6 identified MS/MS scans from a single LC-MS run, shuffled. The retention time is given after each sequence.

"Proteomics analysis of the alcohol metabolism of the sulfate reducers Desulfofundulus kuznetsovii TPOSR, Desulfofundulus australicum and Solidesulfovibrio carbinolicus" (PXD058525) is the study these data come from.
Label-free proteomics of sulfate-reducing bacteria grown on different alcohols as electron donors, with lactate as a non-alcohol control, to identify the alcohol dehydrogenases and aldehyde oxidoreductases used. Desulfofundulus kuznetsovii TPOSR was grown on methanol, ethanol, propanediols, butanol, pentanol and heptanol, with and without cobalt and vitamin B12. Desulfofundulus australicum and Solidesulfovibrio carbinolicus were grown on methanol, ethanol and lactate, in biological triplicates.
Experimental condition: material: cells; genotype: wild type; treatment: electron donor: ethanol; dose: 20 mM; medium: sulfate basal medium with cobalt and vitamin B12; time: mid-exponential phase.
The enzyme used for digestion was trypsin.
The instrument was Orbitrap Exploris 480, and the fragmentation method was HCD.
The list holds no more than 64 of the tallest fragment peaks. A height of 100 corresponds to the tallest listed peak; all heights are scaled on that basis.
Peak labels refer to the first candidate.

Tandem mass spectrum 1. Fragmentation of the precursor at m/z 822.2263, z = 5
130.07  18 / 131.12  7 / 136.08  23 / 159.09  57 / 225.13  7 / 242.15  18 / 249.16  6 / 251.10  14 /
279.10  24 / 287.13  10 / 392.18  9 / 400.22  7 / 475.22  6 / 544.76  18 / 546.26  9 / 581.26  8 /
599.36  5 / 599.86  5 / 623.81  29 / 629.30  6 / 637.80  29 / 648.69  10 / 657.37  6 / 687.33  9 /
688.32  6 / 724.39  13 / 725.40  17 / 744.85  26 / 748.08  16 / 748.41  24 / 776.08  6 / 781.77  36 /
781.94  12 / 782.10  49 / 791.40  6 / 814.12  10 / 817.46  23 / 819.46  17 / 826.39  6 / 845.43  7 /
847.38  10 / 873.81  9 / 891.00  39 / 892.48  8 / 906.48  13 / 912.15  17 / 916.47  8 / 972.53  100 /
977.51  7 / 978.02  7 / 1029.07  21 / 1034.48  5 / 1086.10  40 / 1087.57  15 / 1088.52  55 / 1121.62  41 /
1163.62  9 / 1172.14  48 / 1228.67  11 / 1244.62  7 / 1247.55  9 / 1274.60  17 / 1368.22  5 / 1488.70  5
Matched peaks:
y10++	599.36
y12++ +HD	725.40
y13++ +L	781.94
y14++ +A	817.46
y15++ +F	891.00
y16++ +Y	972.53
y16+++	648.69
y17++ +I	1029.07
y18++ +N	1086.10
y18+++	724.39
y19++ +A	1121.62
y19+++	748.08
y20++ +T	1172.14
y21++ +L	1228.67
y21+++	819.46
y22+++ +Y	873.81
y23+++ +D	912.15
b2 +IQ	242.15
b7	845.43
b8 +A	916.47
b10 +GD	1088.52
b10++	544.76
b11 +W	1274.60
b11++	637.80
b12++ +V	687.33
b13 +D	1488.70
b13++	744.85
b14++ +Y	826.39
y20-NH3++	1163.62
b2-NH3	225.13
b11-NH3++	629.30
DY-CO internal	251.10
DY internal	279.10
TAN internal	287.13
DYL internal	392.18
LTAN internal	400.22
imm Y	136.08
imm W	159.09
y10++ 13C	599.86
y19+++ 13C	748.41
Candidate: IQGQRFDAGDWVDYLTANIYFALHDEVLRESLVPR
ID confidence: confident
Elution time: 55.2 minutes

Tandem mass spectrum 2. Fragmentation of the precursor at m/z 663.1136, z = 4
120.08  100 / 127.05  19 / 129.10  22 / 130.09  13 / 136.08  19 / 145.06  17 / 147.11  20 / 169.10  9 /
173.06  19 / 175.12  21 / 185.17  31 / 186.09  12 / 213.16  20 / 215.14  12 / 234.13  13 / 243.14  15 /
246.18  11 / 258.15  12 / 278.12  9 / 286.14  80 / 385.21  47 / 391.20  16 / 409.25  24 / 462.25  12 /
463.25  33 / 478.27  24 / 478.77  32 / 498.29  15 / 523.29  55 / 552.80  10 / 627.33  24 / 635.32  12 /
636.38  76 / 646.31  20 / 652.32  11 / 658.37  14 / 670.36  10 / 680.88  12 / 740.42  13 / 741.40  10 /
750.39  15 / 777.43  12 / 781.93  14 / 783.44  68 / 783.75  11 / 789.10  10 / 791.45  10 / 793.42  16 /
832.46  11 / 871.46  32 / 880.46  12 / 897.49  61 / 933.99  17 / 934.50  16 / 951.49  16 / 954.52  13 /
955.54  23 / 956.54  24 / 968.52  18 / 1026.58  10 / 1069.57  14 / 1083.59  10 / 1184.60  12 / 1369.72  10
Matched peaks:
y1 +K	147.11
y2 +V	246.18
y3 +Y	409.25
y4 +N	523.29
y5 +L	636.38
y6 +F	783.44
y7 +N	897.49
y8 +A	968.52
y9 +T	1069.57
b2 +GD	173.06
b3 +I	286.14
b4 +V	385.21
b5 +I	498.29
b6 +E	627.33
b7 +L	740.42
b18++	933.99
y1-H2O	129.10
y1-NH3	130.09
y7-NH3	880.46
y8-NH3	951.49
b15-H2O++	781.93
b16-H2O++	832.46
a2	145.06
a3	258.15
AP internal	169.10
IV-CO internal	185.17
AN internal	186.09
IV internal	213.16
IE-CO internal	215.14
IE internal	243.14
NY internal	278.12
LNY internal	391.20
imm F	120.08
imm Y	136.08
Candidate: GDIVIELDKEKAPATTANFLNYVK
ID confidence: confident
Elution time: 32.4 minutes

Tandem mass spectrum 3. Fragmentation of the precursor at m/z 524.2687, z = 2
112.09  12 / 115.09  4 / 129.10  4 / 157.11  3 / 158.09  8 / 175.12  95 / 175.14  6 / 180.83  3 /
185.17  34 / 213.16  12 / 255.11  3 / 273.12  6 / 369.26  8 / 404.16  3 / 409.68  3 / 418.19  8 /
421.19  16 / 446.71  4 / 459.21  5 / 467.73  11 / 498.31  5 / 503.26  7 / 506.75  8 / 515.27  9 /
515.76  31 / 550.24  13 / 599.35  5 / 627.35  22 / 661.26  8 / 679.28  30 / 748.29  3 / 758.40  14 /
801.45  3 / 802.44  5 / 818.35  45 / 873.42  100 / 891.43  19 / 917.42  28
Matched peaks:
y1 +R	175.12
y3 +MD	421.19
y4 +E	550.24
y5 +E	679.28
y6++ +R	418.19
y7++ +V	467.73
b2 +IV	213.16
b3 +R	369.26
b4 +E	498.31
b5 +E	627.35
b6 +M	758.40
b7 +D	873.42
y1-H2O	157.11
y1-NH3	158.09
y2-NH3	273.12
y3-NH3	404.16
y5-H2O	661.26
y6-NH3	818.35
y6-NH3++	409.68
y7-NH3	917.42
y7-NH3++	459.21
a2	185.17
a5	599.35
prec-H2O++	515.27
prec-NH3++	515.76
imm R-NH3	112.09
Candidate: IVREEMDR
ID confidence: confident
Elution time: 7.4 minutes

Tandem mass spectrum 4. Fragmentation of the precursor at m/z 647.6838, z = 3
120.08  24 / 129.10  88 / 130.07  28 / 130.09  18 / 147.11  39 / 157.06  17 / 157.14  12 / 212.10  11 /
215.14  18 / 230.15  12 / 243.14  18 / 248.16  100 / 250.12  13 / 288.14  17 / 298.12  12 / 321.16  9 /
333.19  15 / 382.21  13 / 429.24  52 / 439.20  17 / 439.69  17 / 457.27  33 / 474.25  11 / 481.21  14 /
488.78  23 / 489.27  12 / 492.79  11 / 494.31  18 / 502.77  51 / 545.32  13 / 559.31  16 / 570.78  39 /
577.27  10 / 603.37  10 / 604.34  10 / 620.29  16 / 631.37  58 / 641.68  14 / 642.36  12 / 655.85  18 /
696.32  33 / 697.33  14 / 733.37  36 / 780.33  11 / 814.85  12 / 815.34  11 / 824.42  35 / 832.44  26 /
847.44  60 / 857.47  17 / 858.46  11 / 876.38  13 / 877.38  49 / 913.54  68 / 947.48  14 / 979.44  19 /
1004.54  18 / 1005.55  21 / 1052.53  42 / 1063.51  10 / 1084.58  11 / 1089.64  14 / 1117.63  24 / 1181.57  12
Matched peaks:
y1 +K	147.11
y2 +T	248.16
y6	696.32
y7 +K	824.42
y9 +FI	1084.58
y11++ +PE	655.85
b4	494.31
b5 +H	631.37
b7 +PE	857.47
b7++	429.24
b8 +F	1004.54
b8++	502.77
b9 +I	1117.63
b9++	559.31
b14++	847.44
y1-H2O	129.10
y1-NH3	130.09
y2-H2O	230.15
prec-H2O+++	641.68
imm F	120.08
b8 13C	1005.55
Candidate: [Gln->pyro-Glu]-QILRHPEFIKGEFDTK
ID confidence: confident
Elution time: 25.8 minutes

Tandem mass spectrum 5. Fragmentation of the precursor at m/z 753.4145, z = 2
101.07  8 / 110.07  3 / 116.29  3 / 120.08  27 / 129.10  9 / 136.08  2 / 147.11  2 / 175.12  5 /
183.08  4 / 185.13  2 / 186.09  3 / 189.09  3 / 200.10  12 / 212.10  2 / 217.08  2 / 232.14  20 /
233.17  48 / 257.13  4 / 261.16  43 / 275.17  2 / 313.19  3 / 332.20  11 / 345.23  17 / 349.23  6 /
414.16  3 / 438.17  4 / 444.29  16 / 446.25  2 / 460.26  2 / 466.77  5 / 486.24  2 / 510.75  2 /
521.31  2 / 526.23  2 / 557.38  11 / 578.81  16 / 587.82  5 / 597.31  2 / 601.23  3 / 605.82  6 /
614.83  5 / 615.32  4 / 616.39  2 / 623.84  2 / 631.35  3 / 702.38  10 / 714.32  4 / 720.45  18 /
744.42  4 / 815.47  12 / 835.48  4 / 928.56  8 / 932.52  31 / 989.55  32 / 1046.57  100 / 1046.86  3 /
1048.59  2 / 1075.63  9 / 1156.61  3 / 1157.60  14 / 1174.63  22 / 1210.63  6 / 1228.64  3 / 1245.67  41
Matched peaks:
y1 +R	175.12
y2 +G	232.14
y3 +I	345.23
y4 +V	444.29
y5 +L	557.38
y6 +Y	720.45
y7 +D	835.48
y8 +P	932.52
y8++	466.77
y9 +G	989.55
y10 +G	1046.57
y11 +Q	1174.63
y11++	587.82
y12 +A	1245.67
b2 +FL	261.16
b3 +A	332.20
b4 +Q	460.26
y11-H2O	1156.61
y11-NH3	1157.60
y11-H2O++	578.81
y12-NH3	1228.64
y12-NH3++	614.83
a2	233.17
prec-H2O++	744.42
LA internal	185.13
QG internal	186.09
AQ internal	200.10
GGP internal	212.10
AQG internal	257.13
LAQ internal	313.19
imm Q	101.07
imm F	120.08
imm Y	136.08
Candidate: FLAQGGPDYLVIGR
ID confidence: confident
Likely also present: TDSGAFLLAENIGAK [z=2] - y1 147.11, b2 217.08, y3 275.17, y6 631.35, y7 702.38, y8 815.47, y10 1075.63
Elution time: 31.7 minutes

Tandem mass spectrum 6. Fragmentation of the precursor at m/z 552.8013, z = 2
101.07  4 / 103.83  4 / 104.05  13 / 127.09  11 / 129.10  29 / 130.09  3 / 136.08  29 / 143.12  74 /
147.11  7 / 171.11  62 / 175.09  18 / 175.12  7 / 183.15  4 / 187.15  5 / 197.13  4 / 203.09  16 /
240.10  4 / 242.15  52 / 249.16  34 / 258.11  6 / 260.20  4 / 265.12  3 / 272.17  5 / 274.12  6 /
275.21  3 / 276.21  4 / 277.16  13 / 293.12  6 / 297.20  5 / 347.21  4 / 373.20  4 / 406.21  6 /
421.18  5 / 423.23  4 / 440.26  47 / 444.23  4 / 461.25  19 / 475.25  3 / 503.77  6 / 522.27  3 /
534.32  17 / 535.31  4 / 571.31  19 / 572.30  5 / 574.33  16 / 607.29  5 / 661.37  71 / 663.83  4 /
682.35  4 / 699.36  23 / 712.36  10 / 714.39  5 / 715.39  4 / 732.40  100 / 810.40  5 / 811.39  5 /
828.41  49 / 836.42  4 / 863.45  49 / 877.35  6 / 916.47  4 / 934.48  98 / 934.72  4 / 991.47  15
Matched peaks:
y1 +R	175.12
y3 +TA	347.21
y4 +N	461.25
y5 +L	574.33
y6 +S	661.37
y7 +A	732.40
y8 +M	863.45
y9 +A	934.48
b2 +AV	171.11
b3 +A	242.15
b4 +M	373.20
y7-H2O	714.39
y9-H2O	916.47
a2	143.12
AM-CO internal	175.09
AM internal	203.09
AMA internal	274.12
imm M	104.05
Candidate: AVAMASLNTAR
ID confidence: confident
Likely also present: LYEQMPAPR [z=2] - y2 272.17, b2 277.16, y4 440.26, y5 571.31, y6 699.36, y7 828.41, y8 991.47
Elution time: 16.5 minutes